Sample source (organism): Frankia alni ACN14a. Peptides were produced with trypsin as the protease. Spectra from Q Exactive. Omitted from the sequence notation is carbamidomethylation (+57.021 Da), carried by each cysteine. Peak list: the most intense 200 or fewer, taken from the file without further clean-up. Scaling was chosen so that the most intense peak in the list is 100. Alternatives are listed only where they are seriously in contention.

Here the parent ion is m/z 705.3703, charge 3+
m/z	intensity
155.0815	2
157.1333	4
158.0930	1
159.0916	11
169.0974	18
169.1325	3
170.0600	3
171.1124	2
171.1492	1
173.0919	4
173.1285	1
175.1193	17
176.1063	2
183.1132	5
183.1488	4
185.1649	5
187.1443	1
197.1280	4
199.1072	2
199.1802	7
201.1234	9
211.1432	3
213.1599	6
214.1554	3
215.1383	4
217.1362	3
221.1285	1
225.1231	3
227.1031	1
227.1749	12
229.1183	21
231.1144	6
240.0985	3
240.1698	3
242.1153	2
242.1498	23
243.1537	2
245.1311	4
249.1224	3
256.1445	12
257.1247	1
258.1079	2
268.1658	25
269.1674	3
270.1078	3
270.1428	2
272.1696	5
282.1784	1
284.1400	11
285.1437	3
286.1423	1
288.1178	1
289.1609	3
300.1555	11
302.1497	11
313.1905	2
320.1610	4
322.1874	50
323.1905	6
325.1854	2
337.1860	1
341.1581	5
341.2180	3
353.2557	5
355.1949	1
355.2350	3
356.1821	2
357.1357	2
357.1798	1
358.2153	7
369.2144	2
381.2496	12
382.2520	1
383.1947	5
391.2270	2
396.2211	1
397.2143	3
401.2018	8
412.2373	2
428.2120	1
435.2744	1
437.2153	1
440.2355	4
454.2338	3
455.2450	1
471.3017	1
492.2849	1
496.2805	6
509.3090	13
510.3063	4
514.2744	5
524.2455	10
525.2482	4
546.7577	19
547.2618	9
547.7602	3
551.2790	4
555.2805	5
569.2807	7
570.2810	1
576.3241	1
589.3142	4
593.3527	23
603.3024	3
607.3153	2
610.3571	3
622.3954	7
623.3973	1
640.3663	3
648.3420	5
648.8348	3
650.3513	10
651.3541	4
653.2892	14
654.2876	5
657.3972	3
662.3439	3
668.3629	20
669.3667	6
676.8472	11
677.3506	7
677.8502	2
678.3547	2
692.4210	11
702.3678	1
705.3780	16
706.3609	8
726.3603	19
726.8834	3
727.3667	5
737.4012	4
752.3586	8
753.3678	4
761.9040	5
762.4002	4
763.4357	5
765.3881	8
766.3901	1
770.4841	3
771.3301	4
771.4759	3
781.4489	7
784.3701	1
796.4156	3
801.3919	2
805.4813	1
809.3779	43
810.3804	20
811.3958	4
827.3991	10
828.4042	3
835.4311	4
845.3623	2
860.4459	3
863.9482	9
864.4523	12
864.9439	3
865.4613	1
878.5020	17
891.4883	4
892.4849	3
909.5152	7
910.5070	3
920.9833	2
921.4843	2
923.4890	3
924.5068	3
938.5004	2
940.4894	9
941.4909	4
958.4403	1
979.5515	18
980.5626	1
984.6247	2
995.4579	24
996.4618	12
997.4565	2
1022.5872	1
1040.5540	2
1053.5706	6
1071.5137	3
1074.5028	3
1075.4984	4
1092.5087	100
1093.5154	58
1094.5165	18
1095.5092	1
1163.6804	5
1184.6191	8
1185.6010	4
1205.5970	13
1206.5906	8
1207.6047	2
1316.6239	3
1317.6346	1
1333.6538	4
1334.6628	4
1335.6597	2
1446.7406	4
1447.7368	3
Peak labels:
- y_1, 175.1193
- y_2, 322.1874
- y_3, 437.2153
- y_4, 524.2455
- y_5, 653.2892
- y_6, 752.3586
- y_7, 809.3779
- y_8, 995.4579
- y_9, 1092.5087
- y_9^2, 546.7577
- y_10, 1205.5970
- y_10^2, 603.3024
- y_11, 1333.6538
- y_12, 1446.7406
- b_2, 229.1183
- b_3, 300.1555
- b_4, 401.2018
- b_7, 668.3629
- b_8, 781.4489
- b_10, 1022.5872
- y_1-17, 158.0930
- y_9-18, 1074.5028
- y_11-17, 1316.6239
- b_4-18, 383.1947
- b_6-18, 551.2790
- b_7-18, 650.3513
- b_8-18, 763.4357
- b_9-18, 891.4883
- a_2, 201.1234
- a_7, 640.3663
- internal AT-18, 155.0815
- internal PA, 169.0974
- internal AV, 171.1124
- internal AT, 173.0919
- internal LP-28, 183.1488
- internal VI-28, 185.1649
- internal TP, 199.1072
- internal LP, 211.1432
- internal VI, 213.1599
- internal IQ-28, 214.1554
- internal IQ, 242.1498
- internal PW-28, 256.1445
- internal PAV, 268.1658
- internal DAT-18, 270.1078
- internal ATP, 270.1428
- internal PW, 284.1400
- internal GVE, 286.1423
- internal DAT, 288.1178
- internal PWG, 341.1581
- internal VIQ, 341.2180
- internal IQL, 355.2350
- internal TPAV, 369.2144
- internal PAVI, 381.2496
- internal PAVIQ, 509.3090
- internal PAVIQL, 622.3954
- immonium W, 159.0916
- internal IQ M+1, 243.1537
- internal PAV M+1, 269.1674
- internal PW M+1, 285.1437
- y_2 M+1, 323.1905
- internal PAVI M+1, 382.2520
- y_4 M+1, 525.2482
- y_9^2 M+1, 547.2618
- y_9^2 M+2, 547.7602
- internal PAVIQL M+1, 623.3973
- b_7-18 M+1, 651.3541
- y_5 M+1, 654.2876
- b_7 M+1, 669.3667
- y_6 M+1, 753.3678
- y_7 M+1, 810.3804
- b_9-18 M+1, 892.4849
- y_8 M+1, 996.4618
- y_8 M+2, 997.4565
- y_9-18 M+1, 1075.4984
- y_9 M+1, 1093.5154
- y_9 M+2, 1094.5165
- y_10 M+1, 1206.5906
- y_11-17 M+1, 1317.6346
- y_11 M+1, 1334.6628
- y_11 M+2, 1335.6597
- y_12 M+1, 1447.7368
Peptide candidates: {"LDATPAVIQLPWGVESDFR": "confident"}
Monoisotopic mass: 2113.0844 Da
Precursor mass error: +2.2 ppm
Cleavages seen: 15 of 18
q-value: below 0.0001